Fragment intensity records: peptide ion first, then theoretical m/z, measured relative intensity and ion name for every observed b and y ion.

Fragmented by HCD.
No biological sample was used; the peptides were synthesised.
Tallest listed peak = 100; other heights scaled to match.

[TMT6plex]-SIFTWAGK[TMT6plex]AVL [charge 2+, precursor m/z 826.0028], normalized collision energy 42
231.170=6 (y2)
317.202=100 (b1)
430.286=60 (b2)
577.355=51 (b3)
659.465=7 (y4)
675.403=37 (b8^2)
678.402=50 (b4)
710.921=19 (b9^2)
716.487=28 (y5)
760.456=4 (b10^2)
787.524=20 (y6)
864.482=17 (b5)
935.519=16 (b6)
973.603=11 (y7)
992.540=9 (b7)
1074.651=8 (y8)
1221.719=8 (y9)

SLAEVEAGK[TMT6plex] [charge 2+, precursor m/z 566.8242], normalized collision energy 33
201.123=37 (b2)
272.160=28 (b3)
366.726=3 (y5^2)
376.276=48 (y1)
401.203=31 (b4)
433.297=85 (y2)
500.271=5 (b5)
504.334=86 (y3)
633.377=100 (y4)
732.445=45 (y5)
861.488=10 (y6)
932.525=8 (y7)

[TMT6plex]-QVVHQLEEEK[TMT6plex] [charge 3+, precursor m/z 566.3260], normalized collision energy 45
347.216=20 (b4^2)
358.229=43 (b1)
376.276=54 (y1)
411.245=18 (b5^2)
457.297=79 (b2)
467.787=2 (b6^2)
505.318=22 (y2)
556.366=100 (b3)
571.306=6 (y7^2)
634.361=20 (y3)
661.351=3 (b9^2)
693.424=20 (b4)
763.404=21 (y4)
821.483=3 (b5)
876.488=15 (y5)
1004.546=2 (y6)

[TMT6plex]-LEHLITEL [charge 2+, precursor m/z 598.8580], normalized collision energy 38
132.102=3 (y1)
261.145=2 (y2)
343.254=5 (b1)
361.724=55 (b4^2)
418.266=9 (b5^2)
468.789=4 (b6^2)
472.297=35 (b2)
533.311=3 (b7^2)
609.356=100 (b3)
722.440=30 (b4)
835.524=5 (b5)

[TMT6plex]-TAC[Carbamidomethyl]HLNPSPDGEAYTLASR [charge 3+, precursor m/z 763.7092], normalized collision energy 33
175.119=4 (y1)
262.151=3 (y2)
333.188=3 (y3)
350.176=60 (b4^2)
402.255=4 (b2)
406.718=30 (b5^2)
446.272=2 (y4)
463.739=100 (b6^2)
512.266=11 (b7^2)
555.782=17 (b8^2)
562.286=28 (b3)
590.286=19 (y11^2)
633.802=3 (y12^2)
661.822=2 (b10^2)
682.328=11 (y13^2)
699.345=30 (b4)
710.383=8 (y6)
754.854=3 (b12^2)
781.420=10 (y7)
812.429=16 (b5)
910.463=2 (y8)
926.472=20 (b6)
967.484=18 (y9)
1082.511=6 (y10)
1110.556=2 (b8)
1179.564=41 (y11)
1266.596=8 (y12)
1363.649=16 (y13)
1477.692=3 (y14)